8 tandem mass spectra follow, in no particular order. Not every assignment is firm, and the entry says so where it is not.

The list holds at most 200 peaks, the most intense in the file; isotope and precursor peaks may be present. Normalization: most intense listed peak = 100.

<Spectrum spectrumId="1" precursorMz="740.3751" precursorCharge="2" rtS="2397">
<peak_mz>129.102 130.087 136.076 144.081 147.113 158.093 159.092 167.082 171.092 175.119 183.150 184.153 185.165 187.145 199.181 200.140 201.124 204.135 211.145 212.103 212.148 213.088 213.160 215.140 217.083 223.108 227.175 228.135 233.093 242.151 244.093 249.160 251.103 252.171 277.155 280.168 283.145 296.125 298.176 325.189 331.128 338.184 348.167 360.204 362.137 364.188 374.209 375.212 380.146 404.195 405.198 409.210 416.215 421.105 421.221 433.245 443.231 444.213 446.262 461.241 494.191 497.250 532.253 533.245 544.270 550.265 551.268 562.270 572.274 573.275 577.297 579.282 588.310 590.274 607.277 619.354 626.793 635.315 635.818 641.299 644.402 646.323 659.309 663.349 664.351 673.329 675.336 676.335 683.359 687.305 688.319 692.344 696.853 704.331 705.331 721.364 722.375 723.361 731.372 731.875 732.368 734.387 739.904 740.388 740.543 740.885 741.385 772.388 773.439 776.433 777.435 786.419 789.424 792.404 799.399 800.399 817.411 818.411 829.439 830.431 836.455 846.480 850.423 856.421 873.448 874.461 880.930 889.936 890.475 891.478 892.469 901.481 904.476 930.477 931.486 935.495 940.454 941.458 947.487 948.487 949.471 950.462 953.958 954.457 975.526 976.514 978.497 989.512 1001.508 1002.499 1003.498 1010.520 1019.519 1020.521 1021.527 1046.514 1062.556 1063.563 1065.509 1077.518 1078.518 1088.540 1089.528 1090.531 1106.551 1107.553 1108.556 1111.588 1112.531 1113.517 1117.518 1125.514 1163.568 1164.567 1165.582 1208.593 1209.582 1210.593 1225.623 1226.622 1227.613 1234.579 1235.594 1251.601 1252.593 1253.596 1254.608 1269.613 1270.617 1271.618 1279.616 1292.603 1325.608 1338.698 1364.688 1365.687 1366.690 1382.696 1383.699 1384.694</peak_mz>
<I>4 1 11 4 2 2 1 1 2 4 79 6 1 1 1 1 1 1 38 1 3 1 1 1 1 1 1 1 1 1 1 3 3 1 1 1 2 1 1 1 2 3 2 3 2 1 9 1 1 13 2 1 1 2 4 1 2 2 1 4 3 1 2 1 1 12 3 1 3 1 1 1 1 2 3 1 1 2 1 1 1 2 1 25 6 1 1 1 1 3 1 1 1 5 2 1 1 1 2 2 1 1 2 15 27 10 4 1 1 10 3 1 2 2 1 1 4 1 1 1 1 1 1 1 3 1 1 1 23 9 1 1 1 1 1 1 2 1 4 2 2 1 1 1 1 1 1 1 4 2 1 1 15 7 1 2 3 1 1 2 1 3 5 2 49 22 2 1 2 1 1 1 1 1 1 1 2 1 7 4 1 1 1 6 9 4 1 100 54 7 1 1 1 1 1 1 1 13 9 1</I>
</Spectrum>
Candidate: no confident match

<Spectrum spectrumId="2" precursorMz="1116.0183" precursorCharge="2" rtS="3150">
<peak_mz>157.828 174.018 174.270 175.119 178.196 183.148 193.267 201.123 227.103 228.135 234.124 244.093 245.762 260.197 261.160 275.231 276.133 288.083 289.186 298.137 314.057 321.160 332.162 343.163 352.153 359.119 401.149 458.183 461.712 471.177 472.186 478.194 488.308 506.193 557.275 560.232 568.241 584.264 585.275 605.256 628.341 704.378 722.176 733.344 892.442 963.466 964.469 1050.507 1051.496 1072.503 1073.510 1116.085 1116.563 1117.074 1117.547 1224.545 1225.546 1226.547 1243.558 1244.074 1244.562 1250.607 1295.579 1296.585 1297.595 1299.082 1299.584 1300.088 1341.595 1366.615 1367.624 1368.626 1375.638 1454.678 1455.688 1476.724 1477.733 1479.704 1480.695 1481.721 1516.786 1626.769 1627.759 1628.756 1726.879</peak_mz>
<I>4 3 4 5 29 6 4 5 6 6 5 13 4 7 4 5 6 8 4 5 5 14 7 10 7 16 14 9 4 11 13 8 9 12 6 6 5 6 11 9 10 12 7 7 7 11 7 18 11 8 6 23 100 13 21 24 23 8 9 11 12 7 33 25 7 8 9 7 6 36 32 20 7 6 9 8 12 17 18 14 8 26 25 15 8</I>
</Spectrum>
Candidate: FDDGAVFLAAC(pam)SSGDTDEVLK
Confidence: highly likely, 90%
Alternatives: none close
Explained peaks: y2+ at 260.197; y4+ at 488.308; y6+ at 704.378; y9+ at 963.466; y10+ at 1050.507; y11+ at 1224.545; y12+ at 1295.579; y13+ at 1366.615; y14+ at 1479.704; y15+ at 1626.769; b5+ at 506.193; b6+ at 605.256; a5+ at 478.194; int GAV at 228.135; int DGA at 244.093; int DDG at 288.083; int DGAV at 343.163; int DDGA at 359.119; y9+ isotope at 964.469; y11+ isotope at 1225.546; y11+ 2nd isotope at 1226.547; y12+ isotope at 1296.585; y12+ 2nd isotope at 1297.595; y13+ isotope at 1367.624; y13+ 2nd isotope at 1368.626; y14+ isotope at 1480.695; y15+ isotope at 1627.759; y15+ 2nd isotope at 1628.756

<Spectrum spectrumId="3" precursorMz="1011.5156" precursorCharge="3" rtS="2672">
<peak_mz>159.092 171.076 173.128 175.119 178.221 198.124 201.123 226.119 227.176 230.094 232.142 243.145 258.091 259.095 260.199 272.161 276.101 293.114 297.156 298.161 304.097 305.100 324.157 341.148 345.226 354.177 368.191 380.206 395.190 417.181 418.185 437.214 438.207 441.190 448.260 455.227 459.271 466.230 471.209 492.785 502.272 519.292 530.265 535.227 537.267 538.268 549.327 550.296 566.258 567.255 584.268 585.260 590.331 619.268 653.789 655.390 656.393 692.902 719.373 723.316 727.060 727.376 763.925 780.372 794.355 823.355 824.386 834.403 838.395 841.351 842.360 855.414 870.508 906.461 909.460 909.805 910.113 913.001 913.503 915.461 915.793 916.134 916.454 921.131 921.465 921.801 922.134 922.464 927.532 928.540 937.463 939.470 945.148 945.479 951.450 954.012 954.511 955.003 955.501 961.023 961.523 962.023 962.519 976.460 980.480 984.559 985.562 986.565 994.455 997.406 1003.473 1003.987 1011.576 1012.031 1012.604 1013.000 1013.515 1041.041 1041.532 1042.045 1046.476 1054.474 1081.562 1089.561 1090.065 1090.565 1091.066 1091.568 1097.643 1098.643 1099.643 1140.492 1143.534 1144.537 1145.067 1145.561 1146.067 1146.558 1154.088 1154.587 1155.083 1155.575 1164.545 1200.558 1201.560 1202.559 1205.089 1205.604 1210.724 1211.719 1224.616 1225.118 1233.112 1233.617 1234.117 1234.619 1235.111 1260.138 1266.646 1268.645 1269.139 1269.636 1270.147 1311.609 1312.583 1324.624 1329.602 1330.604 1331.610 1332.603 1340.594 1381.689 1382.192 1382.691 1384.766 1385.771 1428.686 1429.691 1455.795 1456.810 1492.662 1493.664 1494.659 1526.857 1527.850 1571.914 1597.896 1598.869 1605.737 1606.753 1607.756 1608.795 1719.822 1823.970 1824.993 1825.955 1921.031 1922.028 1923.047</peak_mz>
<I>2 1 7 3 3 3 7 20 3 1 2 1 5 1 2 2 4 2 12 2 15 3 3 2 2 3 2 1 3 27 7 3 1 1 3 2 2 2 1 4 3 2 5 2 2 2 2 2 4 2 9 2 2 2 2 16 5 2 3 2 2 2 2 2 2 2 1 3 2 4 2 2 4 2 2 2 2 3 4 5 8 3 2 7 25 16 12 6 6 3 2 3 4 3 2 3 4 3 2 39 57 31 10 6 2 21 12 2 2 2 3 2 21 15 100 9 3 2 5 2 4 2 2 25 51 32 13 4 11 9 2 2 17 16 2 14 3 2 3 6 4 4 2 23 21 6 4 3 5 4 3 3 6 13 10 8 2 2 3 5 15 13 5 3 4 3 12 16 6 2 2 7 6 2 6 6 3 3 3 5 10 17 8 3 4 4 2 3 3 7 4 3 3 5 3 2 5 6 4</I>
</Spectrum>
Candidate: SLAPQAGTEPC(cam)PPEAAAC(pam)LLGGSKPVNLGR
Confidence: more likely than not, 75%
Alternatives: none close
Explained peaks: y1+ at 175.119; y2+ at 232.142; y3+ at 345.226; y4+ at 459.271; y6+ at 655.390; y8+ at 870.508; y9+ at 927.532; y10+ at 984.559; y10++ at 492.785; y11+ at 1097.643; y11++ at 549.327; y12+ at 1210.724; y13+ at 1384.766; y13++ at 692.902; y14+ at 1455.795; y15+ at 1526.857; y15++ at 763.925; y16+ at 1597.896; y18+ at 1823.970; y19+ at 1921.031; y19++ at 961.023; y20++ at 1041.041; y21++ at 1089.561; y22++ at 1154.088; y24++ at 1233.112; y25++ at 1268.645; y27+++ at 921.131; b2+ at 201.123; b3+ at 272.161; b9+ at 855.414; b29++ at 1429.691; y22-H2O++ at 1145.067; y22-NH3++ at 1145.561; y24-NH3++ at 1224.616; y25-NH3++ at 1260.138; b6-H2O+ at 550.296; b9-NH3+ at 838.395; a2+ at 173.128; int APQ at 297.156; int PPE at 324.157; int PQAG at 354.177; int APQA at 368.191; int PPEA at 395.190; int PQAGT at 455.227; int PPEAA at 466.230; int PPEAAA at 537.267; int PQAGTE at 584.268; int APQ isotope at 298.161; y6+ isotope at 656.393; y9+ isotope at 928.540; y19++ isotope at 961.523; y19++ 2nd isotope at 962.023; y19++ 3rd isotope at 962.519; y10+ isotope at 985.562; y10+ 2nd isotope at 986.565; y21++ isotope at 1090.065; y21++ 2nd isotope at 1090.565; y21++ 3rd isotope at 1091.066; y11+ isotope at 1098.643; y11+ 2nd isotope at 1099.643; y22-NH3++ isotope at 1146.067; y22++ isotope at 1154.587; y22++ 2nd isotope at 1155.083; y22++ 3rd isotope at 1155.575; y12+ isotope at 1211.719; y24-NH3++ isotope at 1225.118; y24++ isotope at 1233.617; y24++ 2nd isotope at 1234.117; y24++ 3rd isotope at 1234.619; y13+ isotope at 1385.771; y14+ isotope at 1456.810; y15+ isotope at 1527.850; y19+ isotope at 1922.028; y19+ 2nd isotope at 1923.047

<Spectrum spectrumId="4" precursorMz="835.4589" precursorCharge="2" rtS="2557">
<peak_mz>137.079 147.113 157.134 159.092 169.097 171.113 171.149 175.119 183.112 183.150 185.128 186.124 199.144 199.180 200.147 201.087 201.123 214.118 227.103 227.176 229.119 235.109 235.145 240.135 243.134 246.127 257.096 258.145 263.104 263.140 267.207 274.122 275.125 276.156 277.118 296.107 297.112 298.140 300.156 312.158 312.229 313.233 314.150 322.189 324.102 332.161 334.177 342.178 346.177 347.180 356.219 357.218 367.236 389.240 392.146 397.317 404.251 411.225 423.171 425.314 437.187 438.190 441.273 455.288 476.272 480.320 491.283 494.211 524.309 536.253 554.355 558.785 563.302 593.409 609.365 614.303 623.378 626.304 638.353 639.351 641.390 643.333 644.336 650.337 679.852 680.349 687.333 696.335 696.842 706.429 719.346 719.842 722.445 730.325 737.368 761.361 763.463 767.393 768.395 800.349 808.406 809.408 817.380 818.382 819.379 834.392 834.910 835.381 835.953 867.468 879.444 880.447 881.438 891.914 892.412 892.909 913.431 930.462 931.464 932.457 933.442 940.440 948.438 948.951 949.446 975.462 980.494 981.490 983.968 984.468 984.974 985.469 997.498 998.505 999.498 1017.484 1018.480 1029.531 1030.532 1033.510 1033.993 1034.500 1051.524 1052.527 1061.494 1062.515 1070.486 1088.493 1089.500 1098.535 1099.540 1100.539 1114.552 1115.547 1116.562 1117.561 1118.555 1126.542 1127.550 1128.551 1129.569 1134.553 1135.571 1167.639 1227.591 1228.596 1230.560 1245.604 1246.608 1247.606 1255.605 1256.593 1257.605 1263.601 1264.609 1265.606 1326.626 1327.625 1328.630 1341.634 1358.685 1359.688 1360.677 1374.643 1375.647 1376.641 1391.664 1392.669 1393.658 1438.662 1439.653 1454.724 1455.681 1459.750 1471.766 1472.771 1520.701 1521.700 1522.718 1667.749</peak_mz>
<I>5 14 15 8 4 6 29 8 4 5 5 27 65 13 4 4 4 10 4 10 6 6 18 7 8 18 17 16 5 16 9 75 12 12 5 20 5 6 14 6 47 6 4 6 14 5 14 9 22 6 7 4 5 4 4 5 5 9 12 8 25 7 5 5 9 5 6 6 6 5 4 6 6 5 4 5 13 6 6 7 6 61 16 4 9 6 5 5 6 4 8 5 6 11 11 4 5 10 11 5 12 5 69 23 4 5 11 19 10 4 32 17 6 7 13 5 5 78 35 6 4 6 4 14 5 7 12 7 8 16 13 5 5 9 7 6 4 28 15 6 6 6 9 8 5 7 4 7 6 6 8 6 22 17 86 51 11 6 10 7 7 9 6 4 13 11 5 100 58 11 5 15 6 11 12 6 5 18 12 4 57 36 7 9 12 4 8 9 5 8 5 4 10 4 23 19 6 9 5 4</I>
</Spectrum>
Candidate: VVIIESVLC(pam)PSHFR
Confidence: highly likely, 90%
Alternatives: none close
Explained peaks: y1+ at 175.119; y2+ at 322.189; y5+ at 643.333; y6+ at 817.380; y7+ at 930.462; y8+ at 1029.531; y9+ at 1116.562; y9++ at 558.785; y10+ at 1245.604; y11+ at 1358.685; y11++ at 679.852; y12+ at 1471.766; b2+ at 199.144; b3+ at 312.229; b4+ at 425.314; b5+ at 554.355; b6+ at 641.390; y5-NH3+ at 626.304; y6-NH3+ at 800.349; y7-NH3+ at 913.431; y9-NH3+ at 1099.540; y10-H2O+ at 1227.591; y10-H2O++ at 614.303; b6-H2O+ at 623.378; b7-H2O+ at 722.445; a2+ at 171.149; a4+ at 397.317; int II-CO at 199.180; int II at 227.176; int IE at 243.134; int IIE at 356.219; int VIIE at 455.288; b2+ isotope at 200.147; b3+ isotope at 313.233; y5+ isotope at 644.336; y11++ isotope at 680.349; y6+ isotope at 818.382; y6+ 2nd isotope at 819.379; y7+ isotope at 931.464; y8+ isotope at 1030.532; y9-NH3+ isotope at 1100.539; y9+ isotope at 1117.561; y9+ 2nd isotope at 1118.555; y10-H2O+ isotope at 1228.596; y10+ isotope at 1246.608; y10+ 2nd isotope at 1247.606; y11+ isotope at 1359.688; y12+ isotope at 1472.771

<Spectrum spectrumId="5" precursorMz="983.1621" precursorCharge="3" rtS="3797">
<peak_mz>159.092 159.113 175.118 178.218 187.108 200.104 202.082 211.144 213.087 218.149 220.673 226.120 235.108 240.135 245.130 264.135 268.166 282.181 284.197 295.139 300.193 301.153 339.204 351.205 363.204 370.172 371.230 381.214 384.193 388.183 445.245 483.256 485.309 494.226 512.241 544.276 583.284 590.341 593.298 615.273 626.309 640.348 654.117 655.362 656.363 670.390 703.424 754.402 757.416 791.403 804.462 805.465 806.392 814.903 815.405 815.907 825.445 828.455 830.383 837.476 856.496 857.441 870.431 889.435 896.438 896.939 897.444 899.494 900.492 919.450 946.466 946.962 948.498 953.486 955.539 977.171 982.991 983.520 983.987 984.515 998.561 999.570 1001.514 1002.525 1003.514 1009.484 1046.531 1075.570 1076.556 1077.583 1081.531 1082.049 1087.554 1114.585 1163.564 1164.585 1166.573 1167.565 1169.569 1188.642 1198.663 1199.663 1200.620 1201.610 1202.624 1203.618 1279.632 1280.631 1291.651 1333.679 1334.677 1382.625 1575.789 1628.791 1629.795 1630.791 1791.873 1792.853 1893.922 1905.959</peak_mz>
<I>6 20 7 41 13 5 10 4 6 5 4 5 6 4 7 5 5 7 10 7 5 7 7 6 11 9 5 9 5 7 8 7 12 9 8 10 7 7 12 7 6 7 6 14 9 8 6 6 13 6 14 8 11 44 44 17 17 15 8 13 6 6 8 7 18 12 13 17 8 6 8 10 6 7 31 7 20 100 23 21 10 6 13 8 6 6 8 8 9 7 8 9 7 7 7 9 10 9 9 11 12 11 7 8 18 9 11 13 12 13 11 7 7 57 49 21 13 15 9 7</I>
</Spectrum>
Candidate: no peptide assigned

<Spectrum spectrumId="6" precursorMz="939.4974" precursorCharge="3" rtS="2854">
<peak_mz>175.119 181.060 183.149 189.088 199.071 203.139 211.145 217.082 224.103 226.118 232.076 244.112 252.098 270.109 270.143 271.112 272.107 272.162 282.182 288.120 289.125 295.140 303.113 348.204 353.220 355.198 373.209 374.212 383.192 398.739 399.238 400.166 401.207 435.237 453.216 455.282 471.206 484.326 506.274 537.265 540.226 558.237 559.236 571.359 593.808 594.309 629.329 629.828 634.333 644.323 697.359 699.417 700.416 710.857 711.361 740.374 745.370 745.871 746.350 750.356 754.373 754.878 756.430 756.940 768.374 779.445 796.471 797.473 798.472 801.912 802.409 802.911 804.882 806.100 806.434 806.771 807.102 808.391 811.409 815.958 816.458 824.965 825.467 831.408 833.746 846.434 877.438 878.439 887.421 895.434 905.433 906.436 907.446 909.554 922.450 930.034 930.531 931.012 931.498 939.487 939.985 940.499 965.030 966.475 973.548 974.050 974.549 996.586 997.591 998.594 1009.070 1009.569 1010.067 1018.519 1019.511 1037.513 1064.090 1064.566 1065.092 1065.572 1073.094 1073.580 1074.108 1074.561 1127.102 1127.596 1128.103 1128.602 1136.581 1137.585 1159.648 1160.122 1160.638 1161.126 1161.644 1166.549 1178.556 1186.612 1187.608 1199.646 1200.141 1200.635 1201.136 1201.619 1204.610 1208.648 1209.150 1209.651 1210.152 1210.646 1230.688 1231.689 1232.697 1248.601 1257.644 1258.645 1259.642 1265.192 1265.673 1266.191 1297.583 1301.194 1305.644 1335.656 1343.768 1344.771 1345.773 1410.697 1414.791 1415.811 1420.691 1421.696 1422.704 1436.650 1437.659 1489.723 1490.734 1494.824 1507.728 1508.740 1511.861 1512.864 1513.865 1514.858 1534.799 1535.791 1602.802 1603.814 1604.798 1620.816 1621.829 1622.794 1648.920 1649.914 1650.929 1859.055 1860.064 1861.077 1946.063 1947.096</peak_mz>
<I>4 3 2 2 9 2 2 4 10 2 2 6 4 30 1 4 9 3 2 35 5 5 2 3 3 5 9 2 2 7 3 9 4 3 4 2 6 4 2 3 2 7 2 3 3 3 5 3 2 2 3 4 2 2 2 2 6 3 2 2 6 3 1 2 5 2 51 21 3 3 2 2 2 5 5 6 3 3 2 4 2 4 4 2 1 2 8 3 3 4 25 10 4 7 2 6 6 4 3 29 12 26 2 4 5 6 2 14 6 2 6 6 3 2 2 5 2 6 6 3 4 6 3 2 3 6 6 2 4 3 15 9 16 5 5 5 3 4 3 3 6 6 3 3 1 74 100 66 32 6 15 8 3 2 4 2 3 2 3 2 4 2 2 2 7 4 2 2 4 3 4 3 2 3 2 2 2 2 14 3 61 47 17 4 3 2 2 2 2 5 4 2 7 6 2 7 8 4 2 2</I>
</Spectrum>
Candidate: ESALPC(pam)QASPLHPALAYSLPQSPIVR
Confidence: highly likely, 90%
Alternatives: none close
Explained peaks: y1+ at 175.119; y4+ at 484.326; y5+ at 571.359; y6+ at 699.417; y7+ at 796.471; y7++ at 398.739; y8+ at 909.554; y8++ at 455.282; y9+ at 996.586; y10+ at 1159.648; y11+ at 1230.688; y12+ at 1343.768; y14+ at 1511.861; y14++ at 756.430; y15+ at 1648.920; y15++ at 824.965; y17+ at 1859.055; y17++ at 930.034; y18++ at 973.548; y19++ at 1009.070; y20++ at 1073.094; y21++ at 1160.122; y22++ at 1208.648; y23++ at 1265.192; b2+ at 217.082; b3+ at 288.120; b4+ at 401.207; y7-NH3+ at 779.445; y14-NH3+ at 1494.824; y15-H2O++ at 815.958; y18-NH3++ at 965.030; y20-H2O++ at 1064.090; y22-H2O++ at 1199.646; y22-NH3++ at 1200.141; b2-H2O+ at 199.071; b3-H2O+ at 270.109; b4-H2O+ at 383.192; a2+ at 189.088; a4+ at 373.209; int LP-CO at 183.149; int LP at 211.145; int PQ at 226.118; int PC(pam)-CO at 244.112; int PC(pam) at 272.107; int SAL at 272.162; int ALP at 282.182; int C(pam)Q at 303.113; int PLH at 348.204; int PALA at 353.220; int PC(pam)Q at 400.166; int SPLH at 435.237; int PC(pam)QA at 471.206; int PC(pam)QAS at 558.237; b3-H2O+ isotope at 271.112; b3+ isotope at 289.125; a4+ isotope at 374.212; y7++ isotope at 399.238; int PC(pam)QAS isotope at 559.236; y6+ isotope at 700.416; y7+ isotope at 797.473; y7+ 2nd isotope at 798.472; y15-H2O++ isotope at 816.458; y15++ isotope at 825.467; y17++ isotope at 930.531; y18++ isotope at 974.050; y18++ 2nd isotope at 974.549; y9+ isotope at 997.591; y9+ 2nd isotope at 998.594; y19++ isotope at 1009.569; y19++ 2nd isotope at 1010.067; y22-NH3++ isotope at 1200.635; y22-NH3++ 2nd isotope at 1201.136; y22++ isotope at 1209.150; y22++ 2nd isotope at 1209.651; y22++ 3rd isotope at 1210.152; y11+ isotope at 1231.689; y11+ 2nd isotope at 1232.697; y12+ isotope at 1344.771; y12+ 2nd isotope at 1345.773; y14+ isotope at 1512.864; y14+ 2nd isotope at 1513.865; y14+ 3rd isotope at 1514.858; y15+ isotope at 1649.914; y15+ 2nd isotope at 1650.929; y17+ isotope at 1860.064; y17+ 2nd isotope at 1861.077

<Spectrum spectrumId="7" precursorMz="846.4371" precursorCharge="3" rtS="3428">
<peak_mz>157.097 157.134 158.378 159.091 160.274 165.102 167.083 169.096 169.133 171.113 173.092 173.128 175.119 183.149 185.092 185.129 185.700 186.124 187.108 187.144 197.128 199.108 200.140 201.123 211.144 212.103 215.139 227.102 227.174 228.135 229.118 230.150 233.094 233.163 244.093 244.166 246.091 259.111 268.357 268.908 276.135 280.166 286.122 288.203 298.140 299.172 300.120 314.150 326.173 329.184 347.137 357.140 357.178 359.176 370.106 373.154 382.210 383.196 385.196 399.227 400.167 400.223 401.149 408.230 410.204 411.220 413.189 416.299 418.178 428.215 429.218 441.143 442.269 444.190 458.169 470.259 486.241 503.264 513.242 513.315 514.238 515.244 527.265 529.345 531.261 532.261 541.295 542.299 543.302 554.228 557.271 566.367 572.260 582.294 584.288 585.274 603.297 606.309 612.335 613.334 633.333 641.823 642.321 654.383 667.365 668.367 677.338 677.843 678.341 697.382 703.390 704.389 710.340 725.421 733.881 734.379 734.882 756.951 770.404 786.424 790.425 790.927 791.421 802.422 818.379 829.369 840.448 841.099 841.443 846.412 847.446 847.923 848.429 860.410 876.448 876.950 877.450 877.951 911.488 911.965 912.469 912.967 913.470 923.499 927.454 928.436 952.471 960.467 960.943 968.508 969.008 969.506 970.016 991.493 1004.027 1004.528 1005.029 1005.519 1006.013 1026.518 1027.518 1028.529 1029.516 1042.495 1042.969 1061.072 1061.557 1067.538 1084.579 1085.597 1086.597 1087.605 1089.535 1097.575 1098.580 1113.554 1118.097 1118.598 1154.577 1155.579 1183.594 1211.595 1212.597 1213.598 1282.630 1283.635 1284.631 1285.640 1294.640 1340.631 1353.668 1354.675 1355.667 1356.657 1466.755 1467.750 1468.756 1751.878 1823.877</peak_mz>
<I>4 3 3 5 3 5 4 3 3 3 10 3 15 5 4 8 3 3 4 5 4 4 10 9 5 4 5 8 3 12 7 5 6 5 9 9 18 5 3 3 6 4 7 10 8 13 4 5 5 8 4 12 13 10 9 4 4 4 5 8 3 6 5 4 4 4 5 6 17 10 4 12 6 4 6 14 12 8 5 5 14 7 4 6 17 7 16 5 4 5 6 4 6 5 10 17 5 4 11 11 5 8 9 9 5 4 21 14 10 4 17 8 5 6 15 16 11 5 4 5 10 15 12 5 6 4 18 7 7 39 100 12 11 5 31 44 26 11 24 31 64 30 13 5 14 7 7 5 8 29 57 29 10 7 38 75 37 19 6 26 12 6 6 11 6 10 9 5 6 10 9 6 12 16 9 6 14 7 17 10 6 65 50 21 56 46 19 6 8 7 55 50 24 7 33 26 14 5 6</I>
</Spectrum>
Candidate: ATMNLALAGDILAAGQDAHC(pam)QLLR
Confidence: highly likely, 90%
Alternatives: none close
Explained peaks: y1+ at 175.119; y2+ at 288.203; y4+ at 529.345; y5+ at 703.390; y6+ at 840.448; y7+ at 911.488; y8+ at 1026.518; y9+ at 1154.577; y10+ at 1211.595; y11+ at 1282.630; y11++ at 641.823; y12+ at 1353.668; y12++ at 677.338; y13+ at 1466.755; y13++ at 733.881; y14++ at 790.425; y16+ at 1751.878; y16++ at 876.448; y17++ at 911.965; y18++ at 968.508; y19++ at 1004.027; b2+ at 173.092; b4+ at 418.178; b5+ at 531.261; b8+ at 786.424; b3-H2O+ at 286.122; b4-H2O+ at 400.167; b4-NH3+ at 401.149; b5-NH3+ at 514.238; b6-H2O+ at 584.288; b6-NH3+ at 585.274; a3+ at 276.135; a5+ at 503.264; int LA-CO at 157.134; int LA at 185.129; int NL-CO at 200.140; int DI-CO at 201.123; int IL at 227.174; int NL at 228.135; int DI at 229.118; int TM at 233.094; int QD at 244.093; int MN at 246.091; int NLA at 299.172; int TMN at 347.137; int LAGD at 357.178; int MNL at 359.176; int GDIL at 399.227; b5-NH3+ isotope at 515.244; b5+ isotope at 532.261; y11++ isotope at 642.321; y12++ isotope at 677.843; y12++ 2nd isotope at 678.341; y5+ isotope at 704.389; y13++ isotope at 734.379; y13++ 2nd isotope at 734.882; y14++ isotope at 790.927; y16++ isotope at 876.950; y16++ 2nd isotope at 877.450; y16++ 3rd isotope at 877.951; y17++ isotope at 912.469; y17++ 2nd isotope at 912.967; y17++ 3rd isotope at 913.470; y18++ isotope at 969.008; y18++ 2nd isotope at 969.506; y18++ 3rd isotope at 970.016; y19++ isotope at 1004.528; y19++ 2nd isotope at 1005.029; y8+ isotope at 1027.518; y8+ 2nd isotope at 1028.529; y9+ isotope at 1155.579; y10+ isotope at 1212.597; y10+ 2nd isotope at 1213.598; y11+ isotope at 1283.635; y11+ 2nd isotope at 1284.631; y11+ 3rd isotope at 1285.640; y12+ isotope at 1354.675; y12+ 2nd isotope at 1355.667; y13+ isotope at 1467.750; y13+ 2nd isotope at 1468.756

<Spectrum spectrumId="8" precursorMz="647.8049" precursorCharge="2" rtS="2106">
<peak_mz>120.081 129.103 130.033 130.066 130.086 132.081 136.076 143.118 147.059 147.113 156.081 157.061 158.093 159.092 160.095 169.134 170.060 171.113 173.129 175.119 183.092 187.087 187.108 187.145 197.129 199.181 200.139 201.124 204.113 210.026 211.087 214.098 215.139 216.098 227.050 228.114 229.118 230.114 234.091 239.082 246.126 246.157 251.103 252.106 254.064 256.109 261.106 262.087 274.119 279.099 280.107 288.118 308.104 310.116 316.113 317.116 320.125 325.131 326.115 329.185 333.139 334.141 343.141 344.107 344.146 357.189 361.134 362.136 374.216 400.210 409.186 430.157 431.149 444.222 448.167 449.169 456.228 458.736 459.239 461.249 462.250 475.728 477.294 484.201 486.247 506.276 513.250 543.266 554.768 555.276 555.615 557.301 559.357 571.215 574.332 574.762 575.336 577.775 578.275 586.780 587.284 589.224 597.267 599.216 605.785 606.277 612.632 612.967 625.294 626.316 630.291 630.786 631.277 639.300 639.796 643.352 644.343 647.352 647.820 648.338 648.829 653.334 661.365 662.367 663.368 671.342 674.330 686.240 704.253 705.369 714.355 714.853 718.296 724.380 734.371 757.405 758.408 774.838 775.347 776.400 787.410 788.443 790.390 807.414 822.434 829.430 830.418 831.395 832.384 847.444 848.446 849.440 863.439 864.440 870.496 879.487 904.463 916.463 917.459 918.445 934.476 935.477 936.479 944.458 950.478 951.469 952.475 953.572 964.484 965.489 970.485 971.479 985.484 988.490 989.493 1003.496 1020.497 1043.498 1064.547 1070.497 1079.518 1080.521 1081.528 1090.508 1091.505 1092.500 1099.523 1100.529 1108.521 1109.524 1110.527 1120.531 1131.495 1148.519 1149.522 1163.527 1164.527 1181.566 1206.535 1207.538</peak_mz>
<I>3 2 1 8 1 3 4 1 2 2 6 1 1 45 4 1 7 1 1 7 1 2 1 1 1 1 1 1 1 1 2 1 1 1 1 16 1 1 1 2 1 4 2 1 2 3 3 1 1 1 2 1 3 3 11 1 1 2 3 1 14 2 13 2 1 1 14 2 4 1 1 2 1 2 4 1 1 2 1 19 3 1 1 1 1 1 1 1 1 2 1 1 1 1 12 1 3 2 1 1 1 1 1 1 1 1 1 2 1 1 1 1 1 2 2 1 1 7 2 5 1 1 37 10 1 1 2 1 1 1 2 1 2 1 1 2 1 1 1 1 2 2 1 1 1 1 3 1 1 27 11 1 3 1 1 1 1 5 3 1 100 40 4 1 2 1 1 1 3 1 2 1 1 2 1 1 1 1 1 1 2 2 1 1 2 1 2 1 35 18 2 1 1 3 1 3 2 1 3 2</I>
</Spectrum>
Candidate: WC(pam)SWSLSQAR
Confidence: highly likely, 90%
Alternatives: none close
Explained peaks: y1+ at 175.119; y2+ at 246.157; y3+ at 374.216; y4+ at 461.249; y5+ at 574.332; y6+ at 661.365; y7+ at 847.444; y8+ at 934.476; y9+ at 1108.521; y9++ at 554.768; b2+ at 361.134; b3+ at 448.167; y1-NH3+ at 158.093; y3-NH3+ at 357.189; y4-NH3+ at 444.222; y5-NH3+ at 557.301; y6-H2O+ at 643.352; y6-NH3+ at 644.343; y7-H2O+ at 829.430; y7-NH3+ at 830.418; y8-H2O+ at 916.463; y8-H2O++ at 458.736; y9-H2O+ at 1090.508; y9-NH3+ at 1091.505; b3-H2O+ at 430.157; a2+ at 333.139; int SL-CO at 173.129; int SL at 201.124; int SQ at 216.098; int C(pam)S-CO at 234.091; int SW-CO at 246.126; int SW-H2O at 256.109; int C(pam)S at 262.087; int SW at 274.119; int LSQ at 329.185; imm W at 159.092; imm W isotope at 160.095; a2+ isotope at 334.141; b2+ isotope at 362.136; b3+ isotope at 449.169; y8-H2O++ isotope at 459.239; y4+ isotope at 462.250; y5+ isotope at 575.336; y6+ isotope at 662.367; y6+ 2nd isotope at 663.368; y7+ isotope at 848.446; y8-H2O+ isotope at 917.459; y8+ isotope at 935.477; y8+ 2nd isotope at 936.479; y9-NH3+ isotope at 1092.500; y9+ isotope at 1109.524; y9+ 2nd isotope at 1110.527

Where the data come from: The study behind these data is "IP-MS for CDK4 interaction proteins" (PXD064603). This sample is of Homo sapiens origin. The sample: strain: HEK-293T; material: cells; genotype: Flag-CDK4 overexpression; treatment: anti-Flag immunoprecipitation; time: 48 h after transfection; extract: Flag M2-agarose pull-down, SDS-PAGE. Protease for the digest: trypsin. Instrument: Orbitrap Fusion Lumos (fragmentation by HCD).